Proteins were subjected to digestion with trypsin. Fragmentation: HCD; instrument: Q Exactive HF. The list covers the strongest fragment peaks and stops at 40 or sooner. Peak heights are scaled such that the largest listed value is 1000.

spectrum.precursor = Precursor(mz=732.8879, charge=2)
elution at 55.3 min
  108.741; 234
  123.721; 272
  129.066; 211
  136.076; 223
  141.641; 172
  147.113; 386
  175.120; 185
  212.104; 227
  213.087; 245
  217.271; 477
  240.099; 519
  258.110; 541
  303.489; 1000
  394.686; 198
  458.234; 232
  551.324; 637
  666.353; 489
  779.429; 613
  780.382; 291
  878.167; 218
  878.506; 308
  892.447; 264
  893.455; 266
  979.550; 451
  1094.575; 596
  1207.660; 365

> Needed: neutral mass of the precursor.
That works out to 1463.761 Da: (m/z − 1.00728) × 2.

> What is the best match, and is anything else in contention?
{"EQLDTVIDGLYAK": "high, 90%"}

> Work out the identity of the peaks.
147.113: y_1; 551.324: y_5; 666.353: y_6; 779.429: y_7; 878.506: y_8; 979.550: y_9; 1094.575: y_10; 1207.660: y_11; 258.110: b_2; 240.099: b_2-H2O; 136.076: imm(Y)